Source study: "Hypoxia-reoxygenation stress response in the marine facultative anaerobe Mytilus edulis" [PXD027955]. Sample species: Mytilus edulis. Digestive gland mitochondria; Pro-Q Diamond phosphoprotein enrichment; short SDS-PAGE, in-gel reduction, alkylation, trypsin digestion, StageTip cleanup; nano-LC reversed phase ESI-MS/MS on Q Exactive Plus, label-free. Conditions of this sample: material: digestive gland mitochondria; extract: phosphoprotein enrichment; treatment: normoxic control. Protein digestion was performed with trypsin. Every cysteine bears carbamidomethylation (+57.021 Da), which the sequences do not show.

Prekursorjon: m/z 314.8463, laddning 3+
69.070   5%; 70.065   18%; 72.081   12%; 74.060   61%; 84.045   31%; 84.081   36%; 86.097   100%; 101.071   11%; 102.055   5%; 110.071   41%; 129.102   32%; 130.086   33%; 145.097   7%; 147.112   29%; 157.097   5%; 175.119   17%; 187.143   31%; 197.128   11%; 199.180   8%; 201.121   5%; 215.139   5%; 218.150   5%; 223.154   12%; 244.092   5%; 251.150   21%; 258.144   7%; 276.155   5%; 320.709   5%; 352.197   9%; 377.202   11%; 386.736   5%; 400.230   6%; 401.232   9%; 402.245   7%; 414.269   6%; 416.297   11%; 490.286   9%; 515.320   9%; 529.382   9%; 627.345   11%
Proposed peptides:
  TTLHLTEK (confidence 99%)
Mods: none; Share of listed intensity explained: 75%; Protein match: Phosphatidylinositol-3-phosphatase SAC1 (MEDL_28240, A0A8S3S599); Protein positions: 100-107; Measured neutral mass: 941.517 Da
Identified fragments:
m/z 86.10: immonium L/I
m/z 74.06: y1^2
m/z 110.07: immonium H
m/z 84.08: immonium K-NH3
m/z 130.09: y1-NH3
m/z 129.10: y1-H2O
m/z 187.14: int. TL-CO
m/z 84.05: immonium E-H2O
m/z 147.11: y1
m/z 251.15: int. LH
m/z 223.15: int. LH-CO
m/z 627.35: y5
m/z 197.13: int. TL-H2O
m/z 377.20: y3
m/z 490.29: y4
m/z 352.20: int. TLH
m/z 258.14: y2-H2O
m/z 102.06: immonium E
m/z 215.14: int. TL
m/z 276.16: y2